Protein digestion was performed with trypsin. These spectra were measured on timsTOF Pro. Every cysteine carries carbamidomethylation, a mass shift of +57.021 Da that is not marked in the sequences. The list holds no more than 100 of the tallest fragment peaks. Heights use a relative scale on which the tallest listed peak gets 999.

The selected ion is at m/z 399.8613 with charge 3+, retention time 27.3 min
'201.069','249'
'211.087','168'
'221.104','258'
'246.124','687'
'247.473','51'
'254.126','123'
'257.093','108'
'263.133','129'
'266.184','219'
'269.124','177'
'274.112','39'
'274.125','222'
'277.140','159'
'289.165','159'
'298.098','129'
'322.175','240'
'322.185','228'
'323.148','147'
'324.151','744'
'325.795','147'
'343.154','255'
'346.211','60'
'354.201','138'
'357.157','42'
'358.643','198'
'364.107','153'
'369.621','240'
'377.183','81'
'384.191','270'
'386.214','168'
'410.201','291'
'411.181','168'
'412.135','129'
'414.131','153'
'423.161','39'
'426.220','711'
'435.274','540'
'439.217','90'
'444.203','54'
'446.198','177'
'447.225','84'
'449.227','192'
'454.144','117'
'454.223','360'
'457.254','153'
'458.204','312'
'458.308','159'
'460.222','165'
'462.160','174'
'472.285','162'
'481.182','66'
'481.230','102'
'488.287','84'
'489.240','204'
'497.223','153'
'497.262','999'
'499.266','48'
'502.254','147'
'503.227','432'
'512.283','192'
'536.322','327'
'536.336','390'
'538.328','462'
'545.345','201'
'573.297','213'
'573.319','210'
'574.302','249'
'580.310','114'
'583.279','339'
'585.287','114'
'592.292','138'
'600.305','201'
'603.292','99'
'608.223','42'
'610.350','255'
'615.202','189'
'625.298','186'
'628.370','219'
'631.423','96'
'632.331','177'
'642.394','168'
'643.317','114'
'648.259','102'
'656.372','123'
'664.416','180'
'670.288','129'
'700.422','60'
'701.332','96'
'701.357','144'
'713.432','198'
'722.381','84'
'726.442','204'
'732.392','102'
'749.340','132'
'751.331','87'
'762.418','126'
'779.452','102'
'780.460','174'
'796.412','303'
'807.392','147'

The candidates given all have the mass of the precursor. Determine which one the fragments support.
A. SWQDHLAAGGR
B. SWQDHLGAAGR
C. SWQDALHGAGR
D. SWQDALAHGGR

Candidate D. b and y ions that find a matching peak: 2 for A, 1 for B, 4 for C and 6 for D.

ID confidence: fairly confident
Peak assignments:
246.124 a2
274.125 b2
289.165 y3
323.148 int(AHGG)
426.220 y4
454.223 y9-NH3²⁺
497.262 y5
503.227 b10-H2O²⁺
610.350 y6
701.332 b6
796.412 y8